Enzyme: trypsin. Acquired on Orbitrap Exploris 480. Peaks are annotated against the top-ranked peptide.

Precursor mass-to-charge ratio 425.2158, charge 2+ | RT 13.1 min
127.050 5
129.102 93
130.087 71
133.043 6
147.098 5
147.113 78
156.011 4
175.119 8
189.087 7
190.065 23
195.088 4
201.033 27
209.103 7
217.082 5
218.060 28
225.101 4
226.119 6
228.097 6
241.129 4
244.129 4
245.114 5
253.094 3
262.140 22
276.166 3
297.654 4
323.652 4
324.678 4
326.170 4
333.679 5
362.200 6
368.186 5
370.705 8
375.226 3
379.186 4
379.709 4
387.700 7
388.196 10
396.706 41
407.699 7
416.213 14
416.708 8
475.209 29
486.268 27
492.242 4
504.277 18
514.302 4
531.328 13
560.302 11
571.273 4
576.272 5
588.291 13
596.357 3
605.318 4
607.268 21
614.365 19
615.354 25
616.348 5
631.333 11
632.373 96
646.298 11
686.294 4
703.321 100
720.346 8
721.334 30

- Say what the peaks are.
  147.113 -> y1, 262.140 -> y2, 375.226 -> y3, 531.328 -> y4, 632.373 -> y5, 396.706 -> y6++, 218.060 -> b2, 475.209 -> b4, 588.291 -> b5, 703.321 -> b6, 129.102 -> y1-H2O, 130.087 -> y1-NH3, 244.129 -> y2-H2O, 245.114 -> y2-NH3, 514.302 -> y4-NH3, 614.365 -> y5-H2O, 615.354 -> y5-NH3, 387.700 -> y6-H2O++, 388.196 -> y6-NH3++, 686.294 -> b6-NH3, 190.065 -> a2, 560.302 -> a5, 416.213 -> precursor-H2O++, 416.708 -> precursor-NH3++, 486.268 -> TRLD internal, 133.043 -> imm. C(cam)

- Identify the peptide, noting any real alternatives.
  GC(cam)TRLDK (confident)

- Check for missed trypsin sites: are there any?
  Missed sites: 1, after R4.

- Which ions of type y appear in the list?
  y1, y2, y3, y4, y5 and y6.

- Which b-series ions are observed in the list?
  b2, b4, b5 and b6.

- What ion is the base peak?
  The ion at m/z 703.321 is b6, corresponding to the first 6 residues (GCTRLD), charge 1+.